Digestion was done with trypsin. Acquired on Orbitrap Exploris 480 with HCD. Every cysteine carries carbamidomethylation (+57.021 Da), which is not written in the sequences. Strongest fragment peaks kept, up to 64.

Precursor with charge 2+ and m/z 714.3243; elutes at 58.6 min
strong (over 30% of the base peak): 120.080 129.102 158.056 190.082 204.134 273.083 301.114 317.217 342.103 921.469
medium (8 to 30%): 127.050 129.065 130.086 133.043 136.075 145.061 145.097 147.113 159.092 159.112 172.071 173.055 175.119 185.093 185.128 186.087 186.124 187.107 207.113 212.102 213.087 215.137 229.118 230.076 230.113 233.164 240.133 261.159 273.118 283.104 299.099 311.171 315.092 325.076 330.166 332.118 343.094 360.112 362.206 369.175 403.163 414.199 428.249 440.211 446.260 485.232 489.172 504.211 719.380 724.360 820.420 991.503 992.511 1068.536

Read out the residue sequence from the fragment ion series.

Precursor m/z 714.3243, charge 2+, neutral mass 1426.634 Da.

y ladder (C-terminus first), start = water + proton (19.018):
y1 147.113: +128.095 = K
y2 204.134: +57.021 = G
y3 317.217: +113.083 = L/I
y4 446.260: +129.043 = E
y6 719.380: +273.120 = maybe C(+57.02) + L/I, or S + W; order not shown
y7 820.420: +101.040 = T
y8 921.469: +101.049 = T
y9 1068.536: +147.067 = F
Step from the last y ion to MH+: 359.11 = a stretch that the mass alone does not identify

From the N-terminus, the b series, with one proton (1.007) as its origin:
b1 158.056: +157.049 = N with the terminal +43.01
b2 273.083: +115.027 = D
b3 360.112: +87.029 = S

These steps get as far as (carb)-NDSFTT{273.120}ELGK, leaving the gaps open. Leu and Ile weigh the same, so both are written L.

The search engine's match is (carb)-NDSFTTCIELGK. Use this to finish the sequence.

273.120: C(cam)I, 273.115 by calculation
The whole peptide comes to 1426.640 Da, against 1426.634 measured.

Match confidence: fairly high, 90%
Ion assignments:
129.102 → y_1-H2O
120.080 → imm. F
273.083 → b_2
158.056 → b_1
204.134 → y_2
342.103 → b_3-H2O
921.469 → y_8
317.217 → y_3
820.420 → y_7
446.260 → y_4
1068.536 → y_9
360.112 → b_3
147.113 → y_1
719.380 → y_6
130.086 → y_1-NH3
187.107 → y_2-NH3
133.043 → imm. C(cam)
332.118 → a_3
489.172 → b_4-H2O
403.163 → internal CIE
428.249 → y_4-H2O
504.211 → internal TCIE
186.124 → y_2-H2O